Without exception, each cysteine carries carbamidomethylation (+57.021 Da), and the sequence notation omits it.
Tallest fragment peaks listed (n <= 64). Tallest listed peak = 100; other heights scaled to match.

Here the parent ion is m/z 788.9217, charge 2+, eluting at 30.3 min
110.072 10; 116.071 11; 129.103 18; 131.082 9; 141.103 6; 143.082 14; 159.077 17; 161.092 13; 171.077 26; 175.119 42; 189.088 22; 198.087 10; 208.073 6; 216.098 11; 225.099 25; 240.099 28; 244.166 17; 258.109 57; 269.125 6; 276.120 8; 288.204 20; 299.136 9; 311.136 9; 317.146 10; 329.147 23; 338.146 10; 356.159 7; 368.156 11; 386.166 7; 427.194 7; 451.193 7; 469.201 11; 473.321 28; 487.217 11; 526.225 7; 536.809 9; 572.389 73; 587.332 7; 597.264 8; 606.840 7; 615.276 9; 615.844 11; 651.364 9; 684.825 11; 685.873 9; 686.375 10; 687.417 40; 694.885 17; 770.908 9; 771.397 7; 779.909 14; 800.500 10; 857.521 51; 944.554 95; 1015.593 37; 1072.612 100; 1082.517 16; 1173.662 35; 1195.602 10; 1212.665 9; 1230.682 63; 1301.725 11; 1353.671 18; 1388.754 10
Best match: STSAGTGASGIDVGKIR - almost certain, 99%
Chemical formula: C64H113N21O25
Precursor error: +4.6 ppm
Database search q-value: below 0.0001
Precursor neutral mass: 1575.829 Da
Peak annotations: 131.082 int(SA-CO), 159.077 int(SA), 161.092 a2, 171.077 b2-H2O, 175.119 y1, 189.088 b2, 198.087 int(SAG-H2O), 216.098 int(SAG), 258.109 b3-H2O, 276.120 b3, 288.204 y2, 317.146 int(TSAG), 329.147 b4-H2O, 386.166 b5-H2O, 473.321 y4, 487.217 b6-H2O, 536.809 y11^2, 572.389 y5, 587.332 y12^2, 606.840 y13-H2O^2, 615.276 b8-H2O, 615.844 y13^2, 651.364 y14^2, 685.873 y15-H2O^2, 686.375 y15-H2O^2 13C, 687.417 y6, 694.885 y15^2, 779.909 p-H2O^2, 800.500 y7, 857.521 y8, 944.554 y9, 1015.593 y10, 1072.612 y11, 1173.662 y12, 1212.665 y13-H2O, 1230.682 y13, 1301.725 y14, 1388.754 y15

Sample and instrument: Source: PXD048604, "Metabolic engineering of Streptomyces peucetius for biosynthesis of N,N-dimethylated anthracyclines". This sample is of Streptomyces peucetius subsp. caesius origin. The peptides come from proteins digested with trypsin. Instrument: Q Exactive HF, HCD.